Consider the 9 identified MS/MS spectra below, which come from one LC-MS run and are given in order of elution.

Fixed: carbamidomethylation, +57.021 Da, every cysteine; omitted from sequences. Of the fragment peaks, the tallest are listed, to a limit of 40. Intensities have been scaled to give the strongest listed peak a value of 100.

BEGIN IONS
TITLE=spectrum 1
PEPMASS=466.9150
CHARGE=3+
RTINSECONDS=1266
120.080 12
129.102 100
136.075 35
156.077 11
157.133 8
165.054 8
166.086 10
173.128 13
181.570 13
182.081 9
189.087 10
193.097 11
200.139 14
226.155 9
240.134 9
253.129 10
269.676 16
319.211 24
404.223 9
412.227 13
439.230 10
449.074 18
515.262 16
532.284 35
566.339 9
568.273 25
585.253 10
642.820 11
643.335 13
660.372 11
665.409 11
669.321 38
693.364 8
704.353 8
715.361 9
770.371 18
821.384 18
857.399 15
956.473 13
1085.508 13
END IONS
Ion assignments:
ion	m/z
y1+ +Y	182.081
y3+ +RT	439.230
y4+ +E	568.273
y5+ +T	669.321
y6+ +T	770.371
y7+ +S	857.399
y8+ +V	956.473
y9+ +E	1085.508
y11++ +AK	642.820
a2+	157.133
Imm-Y	136.075
Match: IAKEVSTTERTY selected as M+1
Match confidence: 99%
Molecular formula: C60H100N16O22
Monoisotopic mass: 1396.7198 Da
Share of listed intensity explained: 30%
Protein's organism: Homo sapiens
Precursor neutral mass: 1397.723 Da (M+1 peak)

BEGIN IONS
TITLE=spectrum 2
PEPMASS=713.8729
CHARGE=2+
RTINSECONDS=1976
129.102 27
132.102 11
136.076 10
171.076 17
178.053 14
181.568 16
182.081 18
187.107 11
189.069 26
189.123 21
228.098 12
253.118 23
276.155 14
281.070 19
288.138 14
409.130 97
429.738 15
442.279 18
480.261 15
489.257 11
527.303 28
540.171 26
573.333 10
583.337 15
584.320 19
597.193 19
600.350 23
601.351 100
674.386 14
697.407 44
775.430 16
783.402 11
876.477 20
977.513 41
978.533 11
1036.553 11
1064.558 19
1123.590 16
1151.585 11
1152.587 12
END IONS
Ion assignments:
ion	m/z
y1+ +L	132.102
y2+ +G	189.123
y3+ +S	276.155
b5+	573.333
b6+ +T	674.386
b7+ +T	775.430
b8+ +T	876.477
b9+ +T	977.513
b10+ +S	1064.558
b11+ +S	1151.585
b8-H2O++	429.738
b9-H2O++	480.261
a11+	1123.590
b11+ 13C	1152.587
Match: RTTITTTTTSSSGL
Match confidence: 99%
Molecular formula: C57H103N17O25
Monoisotopic mass: 1425.7311 Da
Share of listed intensity explained: 27%
Protein's organism: Homo sapiens
Precursor neutral mass: 1425.731 Da

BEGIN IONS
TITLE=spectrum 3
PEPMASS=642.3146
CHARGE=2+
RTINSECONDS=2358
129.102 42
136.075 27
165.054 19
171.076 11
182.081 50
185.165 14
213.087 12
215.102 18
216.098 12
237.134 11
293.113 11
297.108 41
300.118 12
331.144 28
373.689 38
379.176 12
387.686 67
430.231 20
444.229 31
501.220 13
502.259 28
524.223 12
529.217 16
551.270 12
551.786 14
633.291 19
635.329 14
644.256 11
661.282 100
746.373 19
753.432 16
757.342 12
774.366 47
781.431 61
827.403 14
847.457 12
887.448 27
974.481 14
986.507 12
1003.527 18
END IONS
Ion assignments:
ion	m/z
y1+ +Y	182.081
y2+ +D	297.108
b2+ +NT	216.098
b5+ +NHG	524.223
b6+ +H	661.282
b6++	331.144
b7+ +I	774.366
b7++	387.686
b8+ +L	887.448
b8++	444.229
b10++ +VD	551.270
b6-NH3+	644.256
b7-NH3+	757.342
b7-NH3++	379.176
a7+	746.373
internal-VD	215.102
Imm-Y	136.075
Match: NTNHGHILVDY selected as M+1
Match confidence: 99%
Molecular formula: C56H83N17O18
Monoisotopic mass: 1281.6102 Da
Share of listed intensity explained: 54%
Protein's organism: Homo sapiens
Precursor neutral mass: 1282.615 Da (M+1 peak)

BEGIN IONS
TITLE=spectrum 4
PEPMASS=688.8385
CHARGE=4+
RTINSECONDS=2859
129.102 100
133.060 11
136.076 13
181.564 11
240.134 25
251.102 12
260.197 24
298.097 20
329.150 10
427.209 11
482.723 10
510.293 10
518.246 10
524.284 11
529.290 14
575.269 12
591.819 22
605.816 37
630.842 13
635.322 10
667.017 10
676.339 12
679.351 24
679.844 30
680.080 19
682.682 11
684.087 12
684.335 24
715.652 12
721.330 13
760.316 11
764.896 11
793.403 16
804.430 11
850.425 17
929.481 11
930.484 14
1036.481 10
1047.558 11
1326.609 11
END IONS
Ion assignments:
ion	m/z
y2+ +KL	260.197
y7+	804.430
y13++	764.896
y14++ +G	793.403
y15++ +N	850.425
b6-NH3+	676.339
b8-NH3++	482.723
prec-H2O++++	684.087
prec-NH3++++	684.335
Match: QGIKHECQANGPEDLNRACIAEKL selected as M+1
Match confidence: 90%
Molecular formula: C113H187N37O39S2
Monoisotopic mass: 2750.3228 Da
Share of listed intensity explained: 20%
Protein's organism: Homo sapiens
Precursor neutral mass: 2751.325 Da (M+1 peak)

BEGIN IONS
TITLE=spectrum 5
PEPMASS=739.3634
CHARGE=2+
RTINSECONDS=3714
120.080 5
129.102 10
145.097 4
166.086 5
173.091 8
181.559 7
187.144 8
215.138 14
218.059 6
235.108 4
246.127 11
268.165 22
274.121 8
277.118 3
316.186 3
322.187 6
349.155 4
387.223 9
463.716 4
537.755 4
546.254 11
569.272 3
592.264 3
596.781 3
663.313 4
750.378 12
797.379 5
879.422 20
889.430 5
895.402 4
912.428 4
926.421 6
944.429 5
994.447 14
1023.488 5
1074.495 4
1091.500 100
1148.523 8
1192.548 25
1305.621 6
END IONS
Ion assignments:
ion	m/z
y1+ +F	166.086
y6+	750.378
y7+ +E	879.422
y8+ +D	994.447
y9+ +P	1091.500
y9++	546.254
y10+ +T	1192.548
y10++	596.781
y11+ +I	1305.621
b2+ +AT	173.091
b4+ +IT	387.223
y2-H2O+	277.118
b3-H2O+	268.165
a2+	145.097
internal-TI-CO	187.144
internal-TI	215.138
internal-TIT	316.186
Imm-F	120.080
Match: ATITPDEARVEEF
Match confidence: 99%
Molecular formula: C64H100N16O24
Monoisotopic mass: 1476.7096 Da
Share of listed intensity explained: 70%
Protein's organism: Homo sapiens
Precursor neutral mass: 1476.712 Da

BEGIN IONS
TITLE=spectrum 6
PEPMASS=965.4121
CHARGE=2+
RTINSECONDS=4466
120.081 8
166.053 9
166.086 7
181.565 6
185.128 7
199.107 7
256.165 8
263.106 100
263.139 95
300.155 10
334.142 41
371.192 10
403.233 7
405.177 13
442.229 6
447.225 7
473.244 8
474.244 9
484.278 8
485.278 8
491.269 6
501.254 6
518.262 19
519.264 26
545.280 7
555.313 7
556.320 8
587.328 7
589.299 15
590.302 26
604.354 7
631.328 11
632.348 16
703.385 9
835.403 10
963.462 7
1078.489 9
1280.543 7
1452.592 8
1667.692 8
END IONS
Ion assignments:
ion	m/z
y1+ +F	166.086
y2+ +P	263.139
b7+	835.403
b8+ +Q	963.462
b9+ +D	1078.489
b11+ +SD	1280.543
b13+ +GD	1452.592
b15+ +SQ	1667.692
Imm-F	120.081
Match: KLEEMGFQDSDGDSQPF
Match confidence: 90%
Molecular formula: C82H120N20O32S
Monoisotopic mass: 1928.8098 Da
Share of listed intensity explained: 27%
Protein's organism: Homo sapiens
Precursor neutral mass: 1928.810 Da

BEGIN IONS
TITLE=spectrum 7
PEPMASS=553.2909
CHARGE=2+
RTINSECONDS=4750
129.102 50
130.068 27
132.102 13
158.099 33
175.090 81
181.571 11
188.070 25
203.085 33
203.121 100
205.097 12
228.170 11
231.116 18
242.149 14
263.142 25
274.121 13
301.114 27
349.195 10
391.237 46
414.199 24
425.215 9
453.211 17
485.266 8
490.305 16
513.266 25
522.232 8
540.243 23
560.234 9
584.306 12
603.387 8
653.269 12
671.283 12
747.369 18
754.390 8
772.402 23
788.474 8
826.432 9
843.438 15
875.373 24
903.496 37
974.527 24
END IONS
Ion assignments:
ion	m/z
y1+ +L	132.102
y2+ +M	263.142
y3+ +K	391.237
y4+ +V	490.305
y5+ +L	603.387
y7+ +GQ	788.474
y8+ +N(+0.98)	903.496
y9+ +A	974.527
b2+ +MA	203.085
b8+	843.438
a2+	175.090
internal-N(+0.98)GQ	301.114
internal-N(+0.98)GQL	414.199
Match: MAN(+0.98)GQLVKML
Match confidence: 99%
Molecular formula: C47H84N12O14S2
Monoisotopic mass: 1104.5671 Da
Share of listed intensity explained: 40%
Precursor neutral mass: 1104.567 Da

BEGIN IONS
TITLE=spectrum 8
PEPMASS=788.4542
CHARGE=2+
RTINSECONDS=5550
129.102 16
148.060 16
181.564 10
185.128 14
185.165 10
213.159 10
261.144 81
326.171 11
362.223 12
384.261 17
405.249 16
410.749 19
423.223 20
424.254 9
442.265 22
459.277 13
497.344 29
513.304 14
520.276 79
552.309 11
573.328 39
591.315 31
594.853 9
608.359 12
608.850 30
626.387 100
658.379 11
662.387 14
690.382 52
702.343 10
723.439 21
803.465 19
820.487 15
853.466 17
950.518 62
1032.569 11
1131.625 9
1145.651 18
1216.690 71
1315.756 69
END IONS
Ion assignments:
ion	m/z
y1+ +E	148.060
y2+ +I	261.144
y8+	853.466
y9+ +P	950.518
b2+ +LA	185.128
b4+ +KA	384.261
b5+ +I	497.344
b6+ +E	626.387
b7+ +P	723.439
b7++	362.223
b8+ +P	820.487
b8++	410.749
b9++ +P	459.277
b11+ +LD	1145.651
b11++	573.328
b12+ +A	1216.690
b12++	608.850
b13+ +V	1315.756
b13++	658.379
b8-NH3+	803.465
internal-VI-CO	185.165
internal-VI	213.159
internal-PLD	326.171
internal-PPPL	405.249
internal-PPLD	423.223
internal-KAIE	442.265
internal-PPPLD	520.276
internal-PPPLDA	591.315
Match: LAKAIEPPPLDAVIE
Match confidence: 99%
Molecular formula: C73H122N16O22
Monoisotopic mass: 1574.8920 Da
Share of listed intensity explained: 83%
Protein's organism: Homo sapiens
Precursor neutral mass: 1574.894 Da

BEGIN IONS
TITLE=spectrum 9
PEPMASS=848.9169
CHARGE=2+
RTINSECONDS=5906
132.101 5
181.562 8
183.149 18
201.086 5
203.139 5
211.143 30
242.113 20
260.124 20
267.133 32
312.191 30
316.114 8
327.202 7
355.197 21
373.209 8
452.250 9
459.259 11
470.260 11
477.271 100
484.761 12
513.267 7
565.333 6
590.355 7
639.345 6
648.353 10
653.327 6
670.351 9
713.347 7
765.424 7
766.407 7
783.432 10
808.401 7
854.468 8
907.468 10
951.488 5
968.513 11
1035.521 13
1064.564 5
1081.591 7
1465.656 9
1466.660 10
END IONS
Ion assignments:
ion	m/z
y1+ +L	132.101
b6+	808.401
b7+ +V	907.468
b8+ +Q	1035.521
b12+	1465.656
b12+ 13C	1466.660
Match: RVFEEFVQGDEEVL selected as M+1
Match confidence: 90%
Molecular formula: C76H114N18O26
Monoisotopic mass: 1694.8152 Da
Share of listed intensity explained: 10%
Protein's organism: Homo sapiens
Precursor neutral mass: 1695.819 Da (M+1 peak)

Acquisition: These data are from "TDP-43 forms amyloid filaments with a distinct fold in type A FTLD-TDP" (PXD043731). Sample from Homo sapiens. The protease here was chymotrypsin. Note that the data were acquired on Orbitrap Eclipse with HCD fragmentation.